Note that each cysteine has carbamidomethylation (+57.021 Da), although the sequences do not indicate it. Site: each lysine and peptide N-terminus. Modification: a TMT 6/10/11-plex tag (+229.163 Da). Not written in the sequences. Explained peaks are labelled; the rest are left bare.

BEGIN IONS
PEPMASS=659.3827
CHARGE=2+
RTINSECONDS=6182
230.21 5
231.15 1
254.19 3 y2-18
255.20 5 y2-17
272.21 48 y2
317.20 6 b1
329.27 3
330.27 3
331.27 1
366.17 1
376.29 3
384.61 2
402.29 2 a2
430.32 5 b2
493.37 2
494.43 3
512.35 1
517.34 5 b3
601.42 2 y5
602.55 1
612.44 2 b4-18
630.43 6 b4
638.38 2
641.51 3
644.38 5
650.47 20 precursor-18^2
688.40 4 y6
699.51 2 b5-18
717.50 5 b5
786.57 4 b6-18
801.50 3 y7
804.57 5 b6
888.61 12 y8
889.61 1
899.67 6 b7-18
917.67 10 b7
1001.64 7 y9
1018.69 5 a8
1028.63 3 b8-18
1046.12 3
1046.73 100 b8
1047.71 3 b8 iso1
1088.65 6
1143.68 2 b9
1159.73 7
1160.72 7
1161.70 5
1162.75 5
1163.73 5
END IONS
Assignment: SISLSSLEPR [99%]
Modifications: only the fixed ones
Precursor error: +0.4 ppm
Cleavages seen: 9 of 9
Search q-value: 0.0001
Organism: Homo sapiens
Measured neutral mass: 1316.751 Da

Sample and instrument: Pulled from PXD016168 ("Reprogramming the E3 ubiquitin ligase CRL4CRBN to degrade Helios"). Species: Homo sapiens. Conditions of this sample: run type: fraction series; strain: Jurkat; material: cells; health: T-cell acute lymphoblastic leukemia cell line; time: 4 hours; tmt channels: vehicle (DMSO) x3, ALV1 1 µM, ALV2 1 µM; fraction: 17. Cleavage enzyme: trypsin. Acquired on Orbitrap Fusion Lumos with CID. Expect fragment mass errors of up to 0.5 m/z.